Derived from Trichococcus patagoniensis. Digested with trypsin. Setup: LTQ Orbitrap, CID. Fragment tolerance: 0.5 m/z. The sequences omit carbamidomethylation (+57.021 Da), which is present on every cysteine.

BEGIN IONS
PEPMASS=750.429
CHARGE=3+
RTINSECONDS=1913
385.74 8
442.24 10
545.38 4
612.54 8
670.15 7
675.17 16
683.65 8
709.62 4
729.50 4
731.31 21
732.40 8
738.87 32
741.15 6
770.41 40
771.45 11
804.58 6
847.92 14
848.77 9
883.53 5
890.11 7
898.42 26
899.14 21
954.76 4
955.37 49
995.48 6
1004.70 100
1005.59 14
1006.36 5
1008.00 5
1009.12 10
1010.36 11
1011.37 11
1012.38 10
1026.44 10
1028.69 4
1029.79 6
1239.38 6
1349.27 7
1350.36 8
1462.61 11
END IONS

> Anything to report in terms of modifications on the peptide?
No, none.

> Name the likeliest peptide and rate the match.
QIVLTSDRLPNEIPKLQER
P(correct): 99%
Lower-ranked matches: nothing close

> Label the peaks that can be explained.
- y6(2+), 385.74
- y7(2+), 442.24
- y4, 545.38
- y10(2+), 612.54
- y17(3+), 670.15
- b12-H2O(2+) or b12-NH3(2+), 675.17
- b12(2+), 683.65
- b13-H2O(2+), 731.31
- y6, 770.41
- y6 M+1, 771.45
- y13(2+), 804.58
- y14(2+), 847.92
- y7, 883.53
- y15(2+), 898.42
- y16(2+), 955.37
- y17(2+), 1004.70
- b9, 1026.44
- b13-NH3, 1462.61

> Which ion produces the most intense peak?
m/z 1004.70 corresponds to y17(2+), i.e. the last 17 residues (VLTSDRLPNEIPKLQER), charge 2+.